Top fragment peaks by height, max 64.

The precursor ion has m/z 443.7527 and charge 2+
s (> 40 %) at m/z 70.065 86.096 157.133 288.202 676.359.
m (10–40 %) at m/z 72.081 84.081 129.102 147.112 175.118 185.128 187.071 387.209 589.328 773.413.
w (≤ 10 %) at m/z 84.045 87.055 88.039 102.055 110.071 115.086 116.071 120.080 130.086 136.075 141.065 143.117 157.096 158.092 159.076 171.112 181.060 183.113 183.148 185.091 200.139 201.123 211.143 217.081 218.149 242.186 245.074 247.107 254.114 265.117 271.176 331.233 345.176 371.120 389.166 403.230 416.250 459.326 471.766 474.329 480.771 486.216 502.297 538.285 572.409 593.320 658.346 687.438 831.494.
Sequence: LPSSVDLR [near certain]
Modified residues: none
Chemical formula: C38H67N11O13
Calculated monoisotopic mass: 885.4920 Da
Mass error: -1.3 ppm
Explained intensity: 60%
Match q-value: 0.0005
Protein match: Quinone oxidoreductase-like protein 2,Quinone oxidoreductase-like protein 2 homolog (MEDL_8700, A0A8S3QGF2)
Order not shown by the fragments: none
Labelled peaks: 175.118 y(1)+; 288.202 y(2)+; 403.230 y(3)+; 502.297 y(4)+; 589.328 y(5)+; 676.359 y(6)+; 773.413 y(7)+; 387.209 y(7)++; 211.143 b(2)+; 158.092 y(1)-NH3+; 271.176 y(2)-NH3+; 658.346 y(6)-H2O+; 183.148 a(2)+; 157.096 int. PS-CO; 185.091 int. PS; 389.166 int. SSVD; 486.216 int. PSSVD; 70.065 imm P; 72.081 imm V; 86.096 imm L/I; 88.039 imm D
Probably co-isolated: ALADEGSDIKLAK (3+, m/z 444.24): 147.112 y(1)+; 185.128 b(2)+; 218.149 y(2)+; 331.233 y(3)+; 459.326 y(4)+; 572.409 y(5)+; 687.438 y(6)+; 831.494 y(8)+

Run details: Sample organism: Mytilus edulis. Sample details: material: digestive gland mitochondria; extract: phosphoprotein enrichment; treatment: hypoxia-reoxygenation (10 min anoxia, 15 min reoxygenation). Digestion enzyme: trypsin. What were the spectra measured on? Q Exactive.